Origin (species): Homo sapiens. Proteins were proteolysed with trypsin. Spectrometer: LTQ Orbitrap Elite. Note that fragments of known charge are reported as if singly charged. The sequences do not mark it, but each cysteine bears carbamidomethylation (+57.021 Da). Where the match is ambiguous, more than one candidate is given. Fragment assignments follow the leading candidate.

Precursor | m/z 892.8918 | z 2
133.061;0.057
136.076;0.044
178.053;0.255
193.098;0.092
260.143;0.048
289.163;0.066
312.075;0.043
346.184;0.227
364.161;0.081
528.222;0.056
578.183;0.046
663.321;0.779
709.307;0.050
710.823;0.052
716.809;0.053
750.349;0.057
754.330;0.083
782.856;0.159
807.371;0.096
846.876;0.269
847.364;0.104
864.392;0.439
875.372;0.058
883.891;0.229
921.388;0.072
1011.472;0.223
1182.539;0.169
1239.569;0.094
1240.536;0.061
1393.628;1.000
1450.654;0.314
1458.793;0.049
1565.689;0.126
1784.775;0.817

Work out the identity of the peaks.
* 1393.628 = y16
* 1784.775 = precursor
* 663.321 = y7
* 864.392 = y10
* 1450.654 = y17
* 883.891 = precursor-H2O++
* 346.184 = y4
* 1011.472 = y11
* 1182.539 = y13
* 782.856 = y19++
* 847.364 = y10-NH3
* 807.371 = y9
* 1239.569 = y14
* 193.098 = a2
* 754.330 = y18++
* 921.388 = b11
* 289.163 = y3
* 750.349 = y8
* 528.222 = b7-H2O
* 716.809 = y17-H2O++
* 136.076 = immonium Y

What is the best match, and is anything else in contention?
GYGGGPGGGNFGGSPGYGGGR 0.99